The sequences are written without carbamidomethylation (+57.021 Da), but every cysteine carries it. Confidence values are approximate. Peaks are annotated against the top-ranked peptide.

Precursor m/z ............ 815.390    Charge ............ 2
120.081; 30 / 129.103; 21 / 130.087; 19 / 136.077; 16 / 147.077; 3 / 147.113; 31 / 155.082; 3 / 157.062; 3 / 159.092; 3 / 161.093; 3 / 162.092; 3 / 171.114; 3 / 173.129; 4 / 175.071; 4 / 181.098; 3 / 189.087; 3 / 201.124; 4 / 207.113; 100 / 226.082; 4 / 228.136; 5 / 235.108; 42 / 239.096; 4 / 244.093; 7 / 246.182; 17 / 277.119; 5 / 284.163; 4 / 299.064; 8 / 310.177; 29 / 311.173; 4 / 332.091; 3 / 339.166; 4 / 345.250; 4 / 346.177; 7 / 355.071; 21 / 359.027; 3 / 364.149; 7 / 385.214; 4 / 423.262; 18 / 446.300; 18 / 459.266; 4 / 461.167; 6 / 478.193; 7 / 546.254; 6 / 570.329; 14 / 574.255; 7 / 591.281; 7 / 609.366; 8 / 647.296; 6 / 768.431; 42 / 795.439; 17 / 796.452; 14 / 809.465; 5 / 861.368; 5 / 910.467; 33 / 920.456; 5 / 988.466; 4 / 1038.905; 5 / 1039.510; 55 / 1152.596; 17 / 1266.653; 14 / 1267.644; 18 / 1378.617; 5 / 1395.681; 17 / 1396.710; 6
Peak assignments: 147.113 is y(1) | 246.182 is y(2) | 345.250 is y(3) | 446.300 is y(4) | 609.366 is y(5) | 795.439 is y(6) | 910.467 is y(7) | 1039.510 is y(8) | 1152.596 is y(9) | 1395.681 is y(11) | 235.108 is b(2) | 364.149 is b(3) | 478.193 is b(4) | 591.281 is b(5) | 129.103 is y(1)-H2O | 130.087 is y(1)-NH3 | 461.167 is b(4)-NH3 | 574.255 is b(5)-NH3 | 207.113 is a(2) | 173.129 is internal-TV-CO | 201.124 is internal-TV | 226.082 is internal-EN-H2O | 228.136 is internal-NL | 244.093 is internal-EN | 277.119 is internal-FE | 120.081 is imm(F) | 136.077 is imm(Y) | 159.092 is imm(W)
Match: SFENLEDWYTVVK (highly likely)
Molecular formula: C76H108N16O24
Theoretical neutral mass: 1628.7722 Da
Bonds covered: 11 of 12
Source protein: Ras-related protein Rab-28 (RAB28, P51157)
Observed mass: 1628.765 Da

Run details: The sample originates from Homo sapiens. MS2 fragmentation method: HCD.